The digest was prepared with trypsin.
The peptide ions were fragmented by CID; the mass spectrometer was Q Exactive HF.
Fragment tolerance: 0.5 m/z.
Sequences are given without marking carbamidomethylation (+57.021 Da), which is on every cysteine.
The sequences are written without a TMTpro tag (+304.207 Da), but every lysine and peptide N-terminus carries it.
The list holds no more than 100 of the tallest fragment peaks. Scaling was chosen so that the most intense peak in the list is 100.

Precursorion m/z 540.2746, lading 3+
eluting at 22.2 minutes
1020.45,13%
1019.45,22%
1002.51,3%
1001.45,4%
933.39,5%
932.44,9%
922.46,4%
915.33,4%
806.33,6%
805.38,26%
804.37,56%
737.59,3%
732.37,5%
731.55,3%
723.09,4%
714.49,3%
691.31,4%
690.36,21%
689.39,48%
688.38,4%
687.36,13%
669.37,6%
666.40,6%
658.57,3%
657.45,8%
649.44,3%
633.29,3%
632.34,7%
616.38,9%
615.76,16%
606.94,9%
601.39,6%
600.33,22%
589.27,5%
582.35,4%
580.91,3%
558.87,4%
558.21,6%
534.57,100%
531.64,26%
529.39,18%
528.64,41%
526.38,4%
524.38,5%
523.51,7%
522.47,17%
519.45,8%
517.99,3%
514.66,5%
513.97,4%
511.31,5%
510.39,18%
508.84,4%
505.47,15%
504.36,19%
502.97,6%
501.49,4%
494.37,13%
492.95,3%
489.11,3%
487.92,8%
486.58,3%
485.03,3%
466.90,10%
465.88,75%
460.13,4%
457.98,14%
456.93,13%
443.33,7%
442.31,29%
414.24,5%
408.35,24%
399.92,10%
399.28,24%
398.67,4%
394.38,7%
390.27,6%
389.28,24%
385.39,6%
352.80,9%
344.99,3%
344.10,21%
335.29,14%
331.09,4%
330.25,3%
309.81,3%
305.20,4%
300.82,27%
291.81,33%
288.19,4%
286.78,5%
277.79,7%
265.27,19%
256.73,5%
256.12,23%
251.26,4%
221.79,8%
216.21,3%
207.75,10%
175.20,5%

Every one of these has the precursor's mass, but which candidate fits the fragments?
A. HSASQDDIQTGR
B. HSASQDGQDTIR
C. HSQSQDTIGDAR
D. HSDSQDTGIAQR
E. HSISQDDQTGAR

B, namely HSASQDGQDTIR. How many b and y ions match? 21 for A, 28 for B, 13 for C, 10 for D and 11 for E.

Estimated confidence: 99%
Assignments:
534.57	precursor-H2O+++
465.88	b6++
804.37	y7
689.39	y6
442.31	b1
300.82	b3++
805.38	y7 M+1
408.35	b5++
389.28	y3
1019.45	y9
600.33	b3
690.36	y6 M+1
265.27	b2++
504.36	y4
510.39	y9++
615.76	b9++
456.93	b6-H2O++
494.37	b7++
1020.45	y9 M+1
687.36	b4
606.94	b9-H2O++
932.44	y8
221.79	b1++
443.33	b1 M+1
632.34	y5
390.27	y3 M+1
669.37	b4-H2O
601.39	b3 M+1
666.40	b10++
175.20	y1
933.39	y8 M+1
589.27	y11++
582.35	b3-H2O
288.19	y2
688.38	b4 M+1
633.29	y5 M+1